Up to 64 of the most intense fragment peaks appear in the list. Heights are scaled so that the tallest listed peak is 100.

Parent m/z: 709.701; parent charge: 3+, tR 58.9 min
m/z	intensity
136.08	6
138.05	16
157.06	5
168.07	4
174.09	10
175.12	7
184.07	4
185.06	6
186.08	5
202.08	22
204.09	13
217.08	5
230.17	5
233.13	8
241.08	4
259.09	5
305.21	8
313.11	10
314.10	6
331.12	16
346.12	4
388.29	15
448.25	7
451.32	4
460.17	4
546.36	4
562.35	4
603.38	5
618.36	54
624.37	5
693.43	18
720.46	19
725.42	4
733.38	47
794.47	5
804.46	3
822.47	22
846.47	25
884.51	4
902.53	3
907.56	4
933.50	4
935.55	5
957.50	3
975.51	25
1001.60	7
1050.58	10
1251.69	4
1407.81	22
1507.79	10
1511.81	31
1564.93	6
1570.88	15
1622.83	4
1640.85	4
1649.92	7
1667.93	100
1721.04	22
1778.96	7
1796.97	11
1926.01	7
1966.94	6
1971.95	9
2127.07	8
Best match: NSEEPYK[TMTpro]EIDGIATTR
Certainty: secure
Lower-ranked matches: n/a
Modifications: a TMTpro tag on K7 | Elemental formula: C85[13C]7H148N22[15N]2O33 | Monoisotopic mass: 2126.0816 Da | Intensity explained: 68% | Backbone bonds with an ion: 11 of 15 | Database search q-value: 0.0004 | Protein match: protein-tyrosine-phosphatase (Ptprd, A0ABK0LD14) | Measured neutral mass: 2126.081 Da | Order not fixed by the main ion series: N1-S2, G11-I12, A13-T15
Assignments: 136.08 Y immonium, 174.09 a2, 175.12 y1, 184.07 b2-H2O, 185.06 b2-NH3, 202.08 b2, 217.08 SE internal, 241.08 EE-H2O internal, 259.09 EE internal, 305.21 cleaved tag, 313.11 b3-H2O, 314.10 b3-NH3, 331.12 b3, 346.12 SEE internal, 448.25 y4, 460.17 b4, 562.35 K[TMTpro]E internal, 618.36 y6, 693.43 PYK[TMTpro] internal, 725.42 YK[TMTpro]E internal, 733.38 y7, 822.47 EPYK[TMTpro] internal, 846.47 y8, 935.55 PYK[TMTpro]EI internal, 957.50 y9-H2O, 975.51 y9, 1050.58 PYK[TMTpro]EID internal, 1407.81 y10, 1570.88 y11, 1649.92 y12-H2O, 1667.93 y12, 1778.96 y13-H2O, 1796.97 y13, 1926.01 y14

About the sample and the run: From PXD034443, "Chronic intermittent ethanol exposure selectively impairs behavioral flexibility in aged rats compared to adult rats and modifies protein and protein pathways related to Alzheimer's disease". The sample was sourced from Rattus norvegicus. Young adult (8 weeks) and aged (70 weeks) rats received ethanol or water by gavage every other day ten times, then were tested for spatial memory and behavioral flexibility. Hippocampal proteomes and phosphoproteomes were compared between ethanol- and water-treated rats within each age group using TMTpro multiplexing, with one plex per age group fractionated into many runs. Experimental condition: material: hippocampus; time: young adult (8 weeks old at start); tmt mix: ethanol gavage and water gavage rats; fraction: 8. Proteins were subjected to digestion with trypsin. The mass spectrometer was Q Exactive HF.